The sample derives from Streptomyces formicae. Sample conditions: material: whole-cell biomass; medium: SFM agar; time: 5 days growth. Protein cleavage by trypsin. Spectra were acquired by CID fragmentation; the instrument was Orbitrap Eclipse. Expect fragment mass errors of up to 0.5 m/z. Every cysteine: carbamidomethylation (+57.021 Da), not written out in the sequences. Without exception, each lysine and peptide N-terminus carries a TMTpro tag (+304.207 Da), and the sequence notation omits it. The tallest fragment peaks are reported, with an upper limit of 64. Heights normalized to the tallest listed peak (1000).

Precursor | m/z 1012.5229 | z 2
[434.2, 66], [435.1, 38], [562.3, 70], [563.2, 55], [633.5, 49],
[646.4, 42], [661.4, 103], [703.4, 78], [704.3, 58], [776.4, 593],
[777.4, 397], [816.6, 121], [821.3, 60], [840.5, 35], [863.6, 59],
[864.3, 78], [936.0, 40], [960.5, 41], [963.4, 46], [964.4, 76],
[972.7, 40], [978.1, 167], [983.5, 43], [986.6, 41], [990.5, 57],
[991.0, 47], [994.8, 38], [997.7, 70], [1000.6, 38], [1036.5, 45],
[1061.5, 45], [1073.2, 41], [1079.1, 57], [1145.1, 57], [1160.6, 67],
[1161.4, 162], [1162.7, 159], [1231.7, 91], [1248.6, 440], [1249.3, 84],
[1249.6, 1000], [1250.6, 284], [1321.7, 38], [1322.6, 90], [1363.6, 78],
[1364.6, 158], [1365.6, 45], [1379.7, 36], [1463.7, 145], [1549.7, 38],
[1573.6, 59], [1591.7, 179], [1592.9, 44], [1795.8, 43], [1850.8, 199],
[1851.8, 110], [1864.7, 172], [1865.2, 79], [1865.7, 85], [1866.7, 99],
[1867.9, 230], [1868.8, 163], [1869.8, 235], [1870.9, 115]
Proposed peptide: EQVDSPTFLGGLWDR (near certain)
Mods: only the fixed ones
Monoisotopic mass: 2023.0335 Da
Precursor mass error: -1.1 ppm
Cleavages seen: 9 of 14
Protein match: L-fuco-beta-pyranose dehydrogenase (KY5_5827, A0A291QHC6)
Location: 178-192
Species: Streptomyces formicae
Ions assigned: 434.2 (b1+); 562.3 (b2+); 633.5 (a3+); 646.4 (y5+); 661.4 (b3+); 703.4 (y6+); 776.4 (b4+); 960.5 (b6+); 963.4 (y8+); 1061.5 (b7+); 1161.4 (y10+); 1248.6 (y11+); 1321.7 (b9+); 1363.6 (y12+); 1573.6 (y14-NH3+)